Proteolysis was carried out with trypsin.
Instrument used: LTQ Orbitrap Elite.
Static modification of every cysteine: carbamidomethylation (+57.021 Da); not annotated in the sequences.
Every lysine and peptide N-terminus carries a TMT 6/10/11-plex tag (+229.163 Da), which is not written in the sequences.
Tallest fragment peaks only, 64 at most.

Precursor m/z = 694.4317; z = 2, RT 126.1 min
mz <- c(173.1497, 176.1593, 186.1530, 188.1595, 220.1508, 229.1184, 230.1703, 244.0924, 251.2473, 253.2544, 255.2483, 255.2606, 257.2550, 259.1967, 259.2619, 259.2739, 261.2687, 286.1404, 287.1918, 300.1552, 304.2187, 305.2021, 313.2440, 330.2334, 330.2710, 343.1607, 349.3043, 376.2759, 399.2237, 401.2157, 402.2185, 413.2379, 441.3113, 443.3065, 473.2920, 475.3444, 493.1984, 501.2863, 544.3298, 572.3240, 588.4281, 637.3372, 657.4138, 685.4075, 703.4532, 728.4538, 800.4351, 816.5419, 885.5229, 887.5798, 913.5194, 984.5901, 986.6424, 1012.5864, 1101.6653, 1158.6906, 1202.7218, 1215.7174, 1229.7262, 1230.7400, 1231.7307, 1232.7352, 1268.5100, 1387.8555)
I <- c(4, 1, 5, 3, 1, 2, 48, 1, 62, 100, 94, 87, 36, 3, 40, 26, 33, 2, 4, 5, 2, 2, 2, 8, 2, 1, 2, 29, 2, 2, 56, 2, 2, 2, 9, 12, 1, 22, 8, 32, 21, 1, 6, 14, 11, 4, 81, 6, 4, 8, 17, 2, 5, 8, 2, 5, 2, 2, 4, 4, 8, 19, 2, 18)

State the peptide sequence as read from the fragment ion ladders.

Charge 2+ and m/z 694.4317 put the neutral mass of the precursor at 1386.849 Da.

y series, read from the C-terminus, starting from water plus a proton (19.018):
y1 376.2759: +357.2581 = K(+229.16)
y2 475.3444: +99.0685 = V
y3 588.4281: +113.0837 = L/I
y4 703.4532: +115.0251 = D
y5 816.5419: +113.0887 = L/I
y6 887.5798: +71.0379 = A
y7 986.6424: +99.0626 = V
y8 1101.6653: +115.0229 = D
The gap from the last y ion to the whole peptide (MH+) is 286.19, which corresponds to G with the terminal +229.16

b-ion ladder, read starting at the N-terminus, from a single proton (1.007):
b1 287.1918: +286.1845 = G with the terminal +229.16
b2 402.2185: +115.0267 = D
b3 501.2863: +99.0678 = V
b4 572.3240: +71.0377 = A
b5 685.4075: +113.0835 = L/I
b6 800.4351: +115.0276 = D
b7 913.5194: +113.0843 = L/I
b8 1012.5864: +99.0670 = V
Gap from the last b ion to MH+ - H2O: 357.26 = K(+229.16)

Spectrum assigned to GDVALDLVK (calc. 1386.849 Da). The ladders do not distinguish L from I.

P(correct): 99%
Peaks accounted for: 230.1703 is intact tag, 259.1967 is a1, 286.1404 is int(DVA), 287.1918 is b1, 300.1552 is int(ALD), 376.2759 is y1, 399.2237 is int(DVAL), 402.2185 is b2, 413.2379 is int(ALDL), 473.2920 is a3, 475.3444 is y2, 501.2863 is b3, 544.3298 is a4, 572.3240 is b4, 588.4281 is y3, 657.4138 is a5, 685.4075 is b5, 703.4532 is y4, 800.4351 is b6, 816.5419 is y5, 885.5229 is a7, 887.5798 is y6, 913.5194 is b7, 984.5901 is a8, 986.6424 is y7, 1012.5864 is b8, 1101.6653 is y8, 1387.8555 is p